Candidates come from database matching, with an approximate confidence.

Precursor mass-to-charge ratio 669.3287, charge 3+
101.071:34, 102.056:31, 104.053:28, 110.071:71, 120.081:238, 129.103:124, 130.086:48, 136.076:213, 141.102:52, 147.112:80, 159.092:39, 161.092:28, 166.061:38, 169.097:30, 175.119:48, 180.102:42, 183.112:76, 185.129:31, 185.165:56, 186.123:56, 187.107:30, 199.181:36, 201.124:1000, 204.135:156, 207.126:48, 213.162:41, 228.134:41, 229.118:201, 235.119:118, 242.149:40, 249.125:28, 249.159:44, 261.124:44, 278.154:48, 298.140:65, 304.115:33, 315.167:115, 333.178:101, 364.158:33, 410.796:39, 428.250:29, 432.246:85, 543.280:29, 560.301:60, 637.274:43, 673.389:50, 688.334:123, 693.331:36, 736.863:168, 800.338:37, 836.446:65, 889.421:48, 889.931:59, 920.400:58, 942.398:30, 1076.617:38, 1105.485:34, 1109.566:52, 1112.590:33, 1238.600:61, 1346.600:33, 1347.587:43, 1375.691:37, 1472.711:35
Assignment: DLSAFPHEC[+57.0215]LYLQVEGK, probability 99%
Matched intensity: 76%; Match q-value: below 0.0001; From protein: Methylosome subunit pICln (DPMN_136187, A0A9D4G2A2); Location: 76-92; Precursor neutral mass: 2004.964 Da
Annotation:
m/z 101.071: immonium Q
m/z 102.056: immonium E
m/z 110.071: immonium H
m/z 120.081: immonium F
m/z 129.103: y1-H2O+
m/z 130.086: y1-NH3+
m/z 136.076: immonium Y
m/z 147.112: y1+
m/z 186.123: y2-H2O+
m/z 187.107: y2-NH3+
m/z 201.124: a2+
m/z 204.135: y2+
m/z 228.134: int. QV
m/z 229.118: b2+
m/z 235.119: int. PH
m/z 242.149: int. LQ
m/z 298.140: b3-H2O+
m/z 315.167: y3-H2O+
m/z 333.178: y3+
m/z 364.158: int. PHE
m/z 432.246: y4+
m/z 543.280: y5-NH3+
m/z 560.301: y5+
m/z 637.274: int. PHEC[+57.0215]L
m/z 673.389: y6+
m/z 688.334: y11++
m/z 736.863: y12++
m/z 800.338: int. PHEC[+57.0215]LY
m/z 836.446: y7+
m/z 889.421: y15++
m/z 889.931: y15++ isotope
m/z 1109.566: y9+
m/z 1238.600: y10+
m/z 1375.691: y11+
m/z 1472.711: y12+

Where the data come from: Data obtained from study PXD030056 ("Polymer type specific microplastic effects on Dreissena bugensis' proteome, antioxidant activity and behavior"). Species: Dreissena rostriformis bugensis. The digestion used trypsin. Measured on Q Exactive HF-X.